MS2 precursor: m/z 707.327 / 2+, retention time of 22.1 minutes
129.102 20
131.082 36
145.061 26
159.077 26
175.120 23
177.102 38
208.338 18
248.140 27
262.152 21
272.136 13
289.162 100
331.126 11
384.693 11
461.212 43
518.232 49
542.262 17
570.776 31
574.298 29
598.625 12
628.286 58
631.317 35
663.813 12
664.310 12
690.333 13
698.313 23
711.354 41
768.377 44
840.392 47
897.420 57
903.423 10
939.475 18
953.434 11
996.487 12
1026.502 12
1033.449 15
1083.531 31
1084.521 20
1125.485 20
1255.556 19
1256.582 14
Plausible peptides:
1. SADGSVEH[Carbamidomethyl]LGDNR	55%
2. SADGSVEHLGD[Carbamidomethyl]NR	20%
3. SAD[Carbamidomethyl]GSVEHLGDNR	10%
The peaks do not settle the modification site.
Precursor neutral mass: 1412.639 Da
Annotation (top candidate):
131.082,a2
145.061,int GS
159.077,b2
175.120,y1
272.136,y2-NH3
289.162,y2
331.126,b4
384.693,y6++
461.212,y4
542.262,y9++
570.776,y10++
574.298,y5
628.286,y11++
663.813,y12++
664.310,y12++ iso1
698.313,precursor-H2O++
768.377,y6
897.420,y7
953.434,b9
996.487,y8
1083.531,y9
1125.485,b11
1255.556,y11

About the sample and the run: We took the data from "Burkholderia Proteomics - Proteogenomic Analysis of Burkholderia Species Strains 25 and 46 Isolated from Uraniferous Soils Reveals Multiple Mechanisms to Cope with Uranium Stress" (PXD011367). Taxon: Burkholderia sp. H5.7(2011). The sample: strain: SRS-46; genome: SAMN08567954; material: cells; treatment: uranyl nitrate; dose: 1000 µM uranium; time: 1 day; medium: 4 M medium with 0.04% yeast extract. The enzyme used for digestion was trypsin. Mass spectrometer: Q Exactive.